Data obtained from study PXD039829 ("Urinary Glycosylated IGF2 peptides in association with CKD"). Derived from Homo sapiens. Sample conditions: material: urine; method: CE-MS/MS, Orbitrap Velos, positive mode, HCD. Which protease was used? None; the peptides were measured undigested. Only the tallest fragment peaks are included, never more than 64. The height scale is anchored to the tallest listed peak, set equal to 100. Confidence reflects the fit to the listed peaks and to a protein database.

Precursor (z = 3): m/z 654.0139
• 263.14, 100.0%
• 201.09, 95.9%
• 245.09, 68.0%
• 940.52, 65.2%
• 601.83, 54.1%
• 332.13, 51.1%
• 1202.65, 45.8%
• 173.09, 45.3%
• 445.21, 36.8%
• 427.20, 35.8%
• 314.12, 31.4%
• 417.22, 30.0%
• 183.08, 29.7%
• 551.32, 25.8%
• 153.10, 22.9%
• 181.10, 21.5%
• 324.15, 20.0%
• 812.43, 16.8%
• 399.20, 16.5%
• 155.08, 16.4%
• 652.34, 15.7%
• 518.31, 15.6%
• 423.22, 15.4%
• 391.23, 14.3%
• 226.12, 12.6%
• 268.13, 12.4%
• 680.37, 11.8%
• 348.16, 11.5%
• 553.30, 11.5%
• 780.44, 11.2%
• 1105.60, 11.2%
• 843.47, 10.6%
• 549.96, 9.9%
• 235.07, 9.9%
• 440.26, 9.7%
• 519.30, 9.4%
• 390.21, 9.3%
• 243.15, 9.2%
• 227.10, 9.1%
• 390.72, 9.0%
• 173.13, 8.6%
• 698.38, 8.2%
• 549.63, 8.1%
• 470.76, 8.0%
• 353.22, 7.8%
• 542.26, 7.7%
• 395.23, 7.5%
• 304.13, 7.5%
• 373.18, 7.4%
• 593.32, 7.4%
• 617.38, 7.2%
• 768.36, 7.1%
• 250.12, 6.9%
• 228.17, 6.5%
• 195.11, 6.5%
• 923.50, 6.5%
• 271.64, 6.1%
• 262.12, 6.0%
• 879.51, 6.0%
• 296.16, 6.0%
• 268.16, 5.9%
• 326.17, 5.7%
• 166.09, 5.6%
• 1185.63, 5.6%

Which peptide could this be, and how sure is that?
EAIPM[+15.9949]SIPPEVKFNKPF
Confidence: high

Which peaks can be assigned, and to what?
166.09: y1, 173.09: a2, 183.08: b2-18, 201.09: b2, 263.14: y2, 296.16: b3-18, 314.12: internal-PM[+15.9949]S-18, 324.15: internal-PPE, 326.17: internal-PEV, 332.13: internal-PM[+15.9949]S, 348.16: internal-M[+15.9949]SI, 390.21: internal-KFN, 390.72: y6^2, 391.23: y3, 395.23: internal-SIPP, 423.22: internal-PPEV, 440.26: y7^2, 445.21: internal-IPM[+15.9949]S, 518.31: internal-KFNK, 542.26: internal-PM[+15.9949]SIP, 549.63: y14^3, 549.96: y14^3 13C, 551.32: internal-PPEVK, 553.30: y9^2, 593.32: y10-17^2, 601.83: y10^2, 652.34: y5, 698.38: internal-PPEVKF, 780.44: y6, 879.51: y7, 1105.60: y9, 1185.63: y10-17, 1202.65: y10